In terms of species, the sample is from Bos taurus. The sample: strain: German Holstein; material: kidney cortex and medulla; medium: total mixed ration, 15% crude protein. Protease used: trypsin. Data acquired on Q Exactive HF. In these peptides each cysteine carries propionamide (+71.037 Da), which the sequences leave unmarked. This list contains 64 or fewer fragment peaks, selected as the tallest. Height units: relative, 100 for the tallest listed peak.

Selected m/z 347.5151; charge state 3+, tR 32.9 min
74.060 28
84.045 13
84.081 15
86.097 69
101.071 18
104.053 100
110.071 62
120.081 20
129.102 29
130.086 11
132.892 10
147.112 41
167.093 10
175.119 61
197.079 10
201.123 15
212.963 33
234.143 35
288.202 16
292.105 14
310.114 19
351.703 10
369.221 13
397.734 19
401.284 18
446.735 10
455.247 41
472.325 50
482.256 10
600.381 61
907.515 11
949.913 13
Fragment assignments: 84.045 (Q-NH3 immonium), 86.097 (L/I immonium), 101.071 (Q immonium), 104.053 (M immonium), 110.071 (H immonium), 175.119 (y1), 288.202 (y2), 310.114 (internal DGH), 369.221 (y6²⁺), 397.734 (y7²⁺), 401.284 (y3), 446.735 (y8-NH3²⁺), 455.247 (y8²⁺), 472.325 (y4), 600.381 (y5)
Putative peptide: MDGHQALLR - confident, 99%
Monoisotopic mass: 1039.5233 Da | Precursor error: +0.2 ppm | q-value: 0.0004 | Protein match: Plexin-B2 (PLXNB2, G3X755) | Protein positions: 1175-1183 | Species: Bos taurus | Observed mass: 1039.523 Da | Order taken from the database: none